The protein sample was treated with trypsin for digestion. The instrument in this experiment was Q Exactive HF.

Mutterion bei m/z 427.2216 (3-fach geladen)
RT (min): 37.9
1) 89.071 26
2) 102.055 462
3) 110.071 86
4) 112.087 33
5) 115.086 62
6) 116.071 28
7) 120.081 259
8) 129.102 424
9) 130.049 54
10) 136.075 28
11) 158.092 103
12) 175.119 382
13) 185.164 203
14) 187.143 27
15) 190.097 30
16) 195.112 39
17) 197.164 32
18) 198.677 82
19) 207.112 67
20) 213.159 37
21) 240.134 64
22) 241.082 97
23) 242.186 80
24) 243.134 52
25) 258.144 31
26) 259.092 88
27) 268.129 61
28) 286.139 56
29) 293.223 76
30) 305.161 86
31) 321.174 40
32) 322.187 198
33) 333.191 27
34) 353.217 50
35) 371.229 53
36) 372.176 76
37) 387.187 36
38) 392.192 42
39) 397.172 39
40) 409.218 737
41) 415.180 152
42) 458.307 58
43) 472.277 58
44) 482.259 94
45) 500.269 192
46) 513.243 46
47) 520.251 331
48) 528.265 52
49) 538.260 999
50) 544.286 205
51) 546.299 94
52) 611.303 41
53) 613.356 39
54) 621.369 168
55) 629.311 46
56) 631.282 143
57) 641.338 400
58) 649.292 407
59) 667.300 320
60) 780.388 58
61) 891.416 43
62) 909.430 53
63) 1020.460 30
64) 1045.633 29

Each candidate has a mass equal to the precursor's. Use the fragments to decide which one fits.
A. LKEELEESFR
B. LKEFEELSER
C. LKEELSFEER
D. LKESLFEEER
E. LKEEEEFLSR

Choose A, LKEELEESFR. Matched fragment ions of the b and y series: 11 for A, 4 for B, 8 for C, 4 for D and 7 for E.

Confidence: firm, 99%
Peak assignments:
  102.055 immonium E
  112.087 immonium R-NH3
  120.081 immonium F
  158.092 y1-NH3
  175.119 y1
  240.134 internal KE-H2O
  241.082 internal EE-H2O
  242.186 b2
  243.134 internal EL
  258.144 internal KE
  259.092 internal EE
  305.161 y2-NH3
  322.187 y2
  353.217 b3-H2O
  371.229 b3
  372.176 internal EEL
  387.187 internal KEE
  392.192 y3-NH3
  409.218 y3
  472.277 a4
  482.259 b4-H2O
  500.269 b4
  520.251 y4-H2O
  538.260 y4
  613.356 b5
  649.292 y5-H2O
  667.300 y5
  780.388 y6
  891.416 y7-H2O
  909.430 y7
  1020.460 y8-H2O